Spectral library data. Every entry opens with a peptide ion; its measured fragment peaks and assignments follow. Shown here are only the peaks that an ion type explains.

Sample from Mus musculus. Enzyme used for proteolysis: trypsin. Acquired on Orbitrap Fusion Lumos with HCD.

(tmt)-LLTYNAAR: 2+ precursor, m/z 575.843
[136.076,31.6] = Y immonium|[158.092,23.0] = y(1)-NH3|
[175.119,79.8] = y(1)|[186.087,4.2] = int(NA)|
[215.139,4.3] = int(LT)|[229.129,15.4] = y(2)-NH3|
[230.170,100.0] = whole tag|[246.156,6.6] = y(2)|
[278.113,11.8] = int(YN)|[300.166,7.3] = y(3)-NH3|
[315.259,36.3] = a(1)|[317.193,6.7] = y(3)|
[343.254,55.8] = b(1)|[349.150,5.0] = int(YNA)|
[379.161,7.6] = int(TYN)|[414.210,13.8] = y(4)-NH3|
[428.344,4.5] = a(2)|[431.236,6.3] = y(4)|
[450.198,5.3] = int(TYNA)|[456.338,40.0] = b(2)|
[539.375,19.9] = b(3)-H2O|[557.386,88.3] = b(3)|
[566.837,8.8] = prec-H2O(2+)|[567.330,3.9] = prec-NH3(2+)|
[594.299,15.6] = y(5)|[692.454,11.3] = a(4)|
[695.347,37.3] = y(6)|[702.438,13.8] = b(4)-H2O|
[720.449,56.7] = b(4)|[806.497,14.1] = a(5)|
[808.430,91.0] = y(7)|[834.491,100.0] = b(5)|
[877.534,14.0] = a(6)|[905.528,50.7] = b(6)|
[976.563,12.1] = b(7)
P(correct): 99%

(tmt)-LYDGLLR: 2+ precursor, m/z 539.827
[136.076,5.6] = Y immonium|[143.118,2.2] = int(GL-CO)|
[158.092,10.5] = y(1)-NH3|[171.113,1.9] = int(GL)|
[175.119,53.6] = y(1)|[230.170,45.9] = whole tag|
[271.177,16.4] = y(2)-NH3|[279.098,3.0] = int(YD)|
[284.197,2.0] = int(GLL)|[286.140,3.7] = int(DGL)|
[288.203,5.8] = y(2)|[315.260,15.8] = a(1)|
[336.119,5.4] = int(YDG)|[343.254,21.6] = b(1)|
[441.282,4.6] = y(4)-NH3|[449.203,3.1] = int(YDGL)|
[458.309,100.0] = y(4)|[478.324,2.4] = a(2)|
[506.318,12.5] = b(2)|[530.822,1.9] = prec-H2O(2+)|
[556.309,2.8] = y(5)-NH3|[573.336,6.4] = y(5)|
[621.345,63.4] = b(3)|[678.366,77.4] = b(4)|
[719.372,2.4] = y(6)-NH3|[736.399,23.2] = y(6)|
[763.455,44.4] = a(5)|[791.450,61.6] = b(5)|
[876.538,3.7] = a(6)|[904.533,7.5] = b(6)
P(correct): 99%

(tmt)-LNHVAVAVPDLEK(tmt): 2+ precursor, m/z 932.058
[171.113,2.7] = int(VA)|[213.087,2.8] = int(PD)|
[230.170,46.4] = whole tag|[242.150,3.5] = int(AVA)|
[252.109,7.7] = int(NH)|[315.260,10.2] = a(1)|
[341.218,3.6] = int(VAVA)|[343.254,17.9] = b(1)|
[351.177,4.6] = int(NHV)|[376.276,30.9] = y(1)|
[422.215,4.1] = int(NHVA)|[429.303,4.8] = a(2)|
[455.213,2.8] = int(PDLE)|[457.298,31.7] = b(2)|
[505.318,11.4] = y(2)|[566.362,29.8] = a(3)|
[594.356,61.3] = b(3)|[618.403,38.2] = y(3)|
[665.430,15.4] = a(4)|[693.425,46.3] = b(4)|
[733.430,3.4] = y(4)|[736.466,2.7] = a(5)|
[747.437,3.1] = b(5)-NH3|[764.461,43.8] = b(5)|
[812.471,4.2] = y(5)-H2O|[830.482,100.0] = y(5)|
[835.534,7.5] = a(6)|[846.503,2.9] = b(6)-NH3|
[863.530,37.7] = b(6)|[917.540,4.1] = b(7)-NH3|
[923.052,3.0] = prec-H2O(2+)|[923.544,3.8] = prec-NH3(2+)|
[929.550,20.6] = y(6)|[934.567,45.5] = b(7)|
[1000.587,24.4] = y(7)|[1005.640,5.1] = a(8)|
[1016.601,2.8] = b(8)-NH3|[1033.635,26.9] = b(8)|
[1099.656,13.9] = y(8)|[1170.693,30.7] = y(9)|
[1245.715,6.3] = b(10)|[1269.762,9.2] = y(10)|
[1406.822,5.3] = y(11)|[1520.864,3.2] = y(12)
P(correct): 99%

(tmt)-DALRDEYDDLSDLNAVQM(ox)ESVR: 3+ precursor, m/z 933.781
[136.076,4.9] = Y immonium|[175.119,10.9] = y(1)|
[230.170,5.5] = whole tag|[345.197,9.5] = b(1)|
[361.220,8.0] = y(3)|[400.727,10.4] = b(5)(2+)|
[416.235,3.7] = b(2)|[465.248,7.6] = b(6)(2+)|
[490.262,5.5] = y(4)|[529.319,5.6] = b(3)|
[573.299,8.7] = y(5)-CH4SO|[604.294,45.1] = b(8)(2+)|
[652.802,4.0] = b(9)-H2O(2+)|[661.807,87.9] = b(9)(2+)|
[668.393,4.8] = b(4)-NH3|[701.358,17.7] = y(6)-CH4SO|
[718.349,10.2] = b(10)(2+)|[752.860,5.3] = b(11)-H2O(2+)|
[761.865,10.4] = b(11)(2+)|[765.355,3.7] = y(6)|
[783.420,7.5] = b(5)-NH3|[800.428,16.7] = y(7)-CH4SO|
[810.373,9.6] = b(12)-H2O(2+)|[819.378,100.0] = b(12)(2+)|
[864.423,3.8] = y(7)|[871.463,18.3] = y(8)-CH4SO|
[875.920,16.5] = b(13)(2+)|[912.451,64.9] = prec-CH4SO(3+)|
[968.463,24.6] = b(15)(2+)|[985.506,26.3] = y(9)-CH4SO|
[1017.994,7.0] = b(16)(2+)|[1049.504,3.7] = y(9)|
[1082.023,3.7] = b(17)(2+)|[1098.590,31.1] = y(10)-CH4SO|
[1162.588,3.5] = y(10)|[1207.579,5.5] = b(8)|
[1213.616,10.5] = y(11)-CH4SO|[1300.649,16.7] = y(12)-CH4SO|
[1305.579,10.4] = b(9)-NH3|[1322.605,14.3] = b(9)|
[1413.732,22.2] = y(13)-CH4SO|[1528.758,14.8] = y(14)-CH4SO|
[1637.748,10.4] = b(12)
P(correct): 99%

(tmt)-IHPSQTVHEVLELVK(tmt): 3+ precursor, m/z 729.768
[230.170,51.0] = whole tag|[235.119,7.1] = int(HP)|
[239.114,10.8] = int(HE-CO)|[243.134,5.5] = int(LE)|
[249.098,10.9] = int(HE-H2O)|[267.109,22.0] = int(HE)|
[315.259,18.8] = a(1)|[332.702,7.4] = b(4)(2+)|
[343.254,32.7] = b(1)|[348.167,11.4] = int(VHE-H2O)|
[366.177,14.6] = int(VHE)|[376.276,86.5] = y(1)|
[387.727,18.7] = b(5)-H2O(2+)|[396.732,17.1] = b(5)(2+)|
[438.250,85.0] = b(6)-H2O(2+)|[447.256,30.5] = b(6)(2+)|
[452.318,12.5] = a(2)|[475.344,59.3] = y(2)|
[480.313,86.0] = b(2)|[487.785,22.9] = b(7)-H2O(2+)|
[496.790,16.1] = b(7)(2+)|[565.320,63.4] = b(8)(2+)|
[588.428,54.9] = y(3)|[598.367,5.8] = y(8)(2+)|
[620.835,9.1] = b(9)-H2O(2+)|[629.841,100.0] = b(9)(2+)|
[646.387,7.4] = b(4)-H2O|[650.326,8.7] = int(PSQTVH)|
[664.398,7.7] = b(4)|[679.375,40.0] = b(10)(2+)|
[699.458,10.2] = y(4)-H2O|[717.470,70.6] = y(4)|
[735.917,11.7] = b(11)(2+)|[764.461,6.0] = a(5)|
[792.456,24.3] = b(5)|[800.439,7.4] = b(12)(2+)|
[830.554,86.2] = y(5)|[854.495,5.2] = y(13)(2+)|
[865.509,10.7] = a(6)|[875.493,22.7] = b(6)-H2O|
[893.504,42.8] = b(6)|[914.021,5.2] = y(14)-H2O(2+)|
[929.622,58.5] = y(6)|[964.577,28.4] = a(7)|
[974.561,23.7] = b(7)-H2O|[992.572,96.3] = b(7)|
[1040.655,8.2] = y(7)-H2O|[1058.665,38.1] = y(7)|
[1195.723,21.7] = y(8)
P(correct): 99%